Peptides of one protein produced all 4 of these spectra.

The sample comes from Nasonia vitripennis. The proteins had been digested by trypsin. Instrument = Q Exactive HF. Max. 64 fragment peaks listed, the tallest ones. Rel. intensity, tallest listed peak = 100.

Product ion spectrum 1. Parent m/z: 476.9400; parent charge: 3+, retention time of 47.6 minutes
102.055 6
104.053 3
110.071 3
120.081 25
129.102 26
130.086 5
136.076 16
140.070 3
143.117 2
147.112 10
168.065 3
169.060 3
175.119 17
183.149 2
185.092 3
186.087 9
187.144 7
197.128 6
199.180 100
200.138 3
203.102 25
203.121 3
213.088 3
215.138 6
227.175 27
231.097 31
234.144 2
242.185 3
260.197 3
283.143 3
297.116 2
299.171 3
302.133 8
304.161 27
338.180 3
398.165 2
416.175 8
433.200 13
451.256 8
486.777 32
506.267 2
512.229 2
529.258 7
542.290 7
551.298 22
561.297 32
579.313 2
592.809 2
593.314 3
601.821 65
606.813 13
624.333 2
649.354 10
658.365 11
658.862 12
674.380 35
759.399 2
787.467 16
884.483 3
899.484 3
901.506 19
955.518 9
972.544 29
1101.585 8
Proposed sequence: LLTEANLLKEER
ID confidence: almost certain, 99%
Other possibilities: none found
What each peak is:
- a2, 199.180
- y10^2, 601.821
- y5, 674.380
- y8^2, 486.777
- y4, 561.297
- internal-TE, 231.097
- y8, 972.544
- y2, 304.161
- b2, 227.175
- internal-TE-CO, 203.102
- y9^2, 551.298
- y7, 901.506
- y1, 175.119
- y6, 787.467
- y3, 433.200
- y11^2 iso1, 658.862
- y11^2, 658.365
- y11-H2O^2, 649.354
- y8-NH3, 955.518
- internal-AN, 186.087
- y7^2, 451.256
- y3-NH3, 416.175
- y9, 1101.585
- internal-TEA, 302.133
- y9-H2O^2, 542.290
- internal-LT-CO, 187.144
- internal-LT, 215.138
- internal-LT-H2O, 197.128
- immonium E, 102.055
- y10-NH3^2, 593.314
- y7-NH3, 884.483
- internal-ANL, 299.171
- internal-LK, 242.185
- internal-TE-H2O, 213.088
- y10-H2O^2, 592.809
- b6-H2O, 624.333

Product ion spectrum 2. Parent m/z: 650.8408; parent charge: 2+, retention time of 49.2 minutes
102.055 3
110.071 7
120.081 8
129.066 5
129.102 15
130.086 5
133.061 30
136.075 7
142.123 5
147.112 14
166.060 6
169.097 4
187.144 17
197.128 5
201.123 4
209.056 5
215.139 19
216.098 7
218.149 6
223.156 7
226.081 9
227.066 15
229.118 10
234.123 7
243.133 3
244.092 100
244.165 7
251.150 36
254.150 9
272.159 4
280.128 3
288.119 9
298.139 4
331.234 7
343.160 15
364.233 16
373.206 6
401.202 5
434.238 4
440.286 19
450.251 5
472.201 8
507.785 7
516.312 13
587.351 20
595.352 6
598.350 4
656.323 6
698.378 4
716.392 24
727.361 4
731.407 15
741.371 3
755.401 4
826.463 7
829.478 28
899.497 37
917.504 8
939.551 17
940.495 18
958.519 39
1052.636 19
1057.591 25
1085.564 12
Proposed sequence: DQVELEAGQLAK
ID confidence: almost certain, 99%
Other possibilities: none found
What each peak is:
- b2, 244.092
- y9, 958.519
- y8, 829.478
- y10, 1057.591
- y7, 716.392
- y6, 587.351
- internal-EL-CO, 215.139
- b2-NH3, 227.066
- y1-H2O, 129.102
- b3, 343.160
- y1, 147.112
- y5, 516.312
- internal-VE, 229.118
- b2-H2O, 226.081
- b4, 472.201
- a2, 216.098
- y3, 331.234
- y2, 218.149
- internal-AG, 129.066
- y1-NH3, 130.086
- y2-NH3, 201.123
- y7-H2O, 698.378
- immonium E, 102.055
- internal-EL, 243.133

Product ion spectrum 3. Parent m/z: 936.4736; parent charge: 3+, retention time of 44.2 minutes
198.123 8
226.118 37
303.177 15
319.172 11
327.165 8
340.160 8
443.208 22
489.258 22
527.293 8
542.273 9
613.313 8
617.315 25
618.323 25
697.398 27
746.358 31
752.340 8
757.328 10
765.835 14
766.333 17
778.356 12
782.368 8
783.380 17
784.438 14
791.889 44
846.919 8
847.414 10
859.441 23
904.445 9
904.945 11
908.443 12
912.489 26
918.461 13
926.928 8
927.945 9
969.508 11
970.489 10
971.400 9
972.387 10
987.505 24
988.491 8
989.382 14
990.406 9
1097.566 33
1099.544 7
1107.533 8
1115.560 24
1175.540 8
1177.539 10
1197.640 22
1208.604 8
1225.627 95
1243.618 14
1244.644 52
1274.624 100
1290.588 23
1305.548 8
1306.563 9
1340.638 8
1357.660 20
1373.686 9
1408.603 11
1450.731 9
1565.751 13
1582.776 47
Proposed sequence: RLQEGLSQGQQPQNQQQLEQWQR
ID confidence: almost certain, 99%
Other possibilities: none found
What each peak is:
- b11, 1225.627
- y12, 1582.776
- y12^2, 791.889
- b10, 1097.566
- y5, 746.358
- b6, 697.398
- b8, 912.489
- y4, 617.315
- y8, 1115.560
- y7, 987.505
- y6, 859.441
- a11, 1197.640
- y3, 489.258
- y10, 1357.660
- y12-NH3^2, 783.380
- y2, 303.177
- b7, 784.438
- y9, 1243.618
- y12-NH3, 1565.751
- b9, 969.508
- b15^2 iso1, 847.414
- b13, 1450.731
- b11^2, 613.313
- b4, 527.293
- b15^2, 846.919
- b11-NH3, 1208.604
- y10-NH3, 1340.638
- internal-PQN, 340.160
Likely also present: PQTQGSC[Carbamidomethyl]ETPGC[Carbamidomethyl]KVPASLQC[Carbamidomethyl]PTC[Carbamidomethyl]LK/3 at m/z 935.43, with b2 226.118, b3 327.165, y5 618.323, y6 778.356, y11 1274.624, y12 1373.686

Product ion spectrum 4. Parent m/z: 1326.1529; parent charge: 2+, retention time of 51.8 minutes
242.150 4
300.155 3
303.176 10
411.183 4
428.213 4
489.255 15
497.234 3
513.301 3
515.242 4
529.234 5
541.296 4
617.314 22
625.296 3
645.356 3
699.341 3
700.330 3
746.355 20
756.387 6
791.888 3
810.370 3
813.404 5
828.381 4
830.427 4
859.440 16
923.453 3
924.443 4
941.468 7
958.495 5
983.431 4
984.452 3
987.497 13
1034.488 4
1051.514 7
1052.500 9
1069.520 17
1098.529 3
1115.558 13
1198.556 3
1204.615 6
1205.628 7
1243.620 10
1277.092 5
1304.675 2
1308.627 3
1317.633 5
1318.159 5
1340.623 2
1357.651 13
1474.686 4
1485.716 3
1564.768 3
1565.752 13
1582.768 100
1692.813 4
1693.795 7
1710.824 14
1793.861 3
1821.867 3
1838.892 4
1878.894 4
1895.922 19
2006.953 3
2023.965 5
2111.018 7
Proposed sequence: LQEGLSQGQQPQNQQQLEQWQR
ID confidence: almost certain, 99%
Other possibilities: none found
What each peak is:
- y12, 1582.768
- y4, 617.314
- y5, 746.355
- y15, 1895.922
- b10, 1069.520
- y6, 859.440
- y3, 489.255
- y13, 1710.824
- y7, 987.497
- y12-NH3, 1565.752
- y10, 1357.651
- y8, 1115.558
- y2, 303.176
- y9, 1243.620
- b10-NH3, 1052.500
- b10-H2O, 1051.514
- y13-NH3, 1693.795
- b9, 941.468
- b7, 756.387
- prec-NH3^2, 1317.633
- b8, 813.404
- y16, 2023.965
- b9-NH3, 924.443
- b4, 428.213
- b4-NH3, 411.183
- b5, 541.296
- y15-NH3, 1878.894
- b2, 242.150
- y14, 1838.892
- y13-H2O, 1692.813
- a5, 513.301
- b9-H2O, 923.453
- y12-H2O, 1564.768
- y12^2, 791.888
- internal-EGL, 300.155
- y8-NH3, 1098.529
- y11, 1485.716
- y16-NH3, 2006.953
- y14-NH3, 1821.867
- y10-NH3, 1340.623

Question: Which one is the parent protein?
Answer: Trichohyalin (100123358, A0A7M7IVG6).